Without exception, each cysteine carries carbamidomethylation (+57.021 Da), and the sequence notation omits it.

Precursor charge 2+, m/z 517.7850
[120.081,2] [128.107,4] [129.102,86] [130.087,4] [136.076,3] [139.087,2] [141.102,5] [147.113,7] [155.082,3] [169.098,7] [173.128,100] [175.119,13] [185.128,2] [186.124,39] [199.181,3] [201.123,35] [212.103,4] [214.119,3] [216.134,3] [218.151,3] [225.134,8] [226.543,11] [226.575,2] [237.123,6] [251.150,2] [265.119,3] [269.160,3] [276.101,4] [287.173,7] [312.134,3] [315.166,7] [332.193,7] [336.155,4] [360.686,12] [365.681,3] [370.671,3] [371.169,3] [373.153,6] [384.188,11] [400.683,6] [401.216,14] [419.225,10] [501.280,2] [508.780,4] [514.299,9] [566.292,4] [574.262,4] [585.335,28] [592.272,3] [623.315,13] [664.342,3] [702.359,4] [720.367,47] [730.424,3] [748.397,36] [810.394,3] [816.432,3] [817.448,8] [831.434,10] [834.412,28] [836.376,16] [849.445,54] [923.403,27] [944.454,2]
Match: GKTYALPER - secure, 99%
Modifications: none
Chemical formula: C46H75N13O14
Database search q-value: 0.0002
Neutral mass: 1033.555 Da
Fragment matches:
y7: 849.445
b2: 186.124
y6: 748.397
y5: 585.335
y3: 401.216
y1: 175.119
y3-NH3: 384.188
y7-H2O: 831.434
y4: 514.299
b2-NH3: 169.098
b3: 287.173
parent-H2O++: 508.780
TYA internal: 336.155
b3-H2O: 269.160
Y immonium: 136.076

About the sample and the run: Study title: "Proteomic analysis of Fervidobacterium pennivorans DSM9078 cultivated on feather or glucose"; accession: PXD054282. Sampled organism(s): Fervidobacterium pennivorans DSM 9078. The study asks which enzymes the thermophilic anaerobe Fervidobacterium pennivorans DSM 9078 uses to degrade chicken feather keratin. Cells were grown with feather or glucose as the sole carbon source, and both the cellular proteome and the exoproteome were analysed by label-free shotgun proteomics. Sample conditions: strain: DSM 9078; genome: CP003260. Protein digestion was performed with trypsin. The measurements were made on Orbitrap Exploris 480.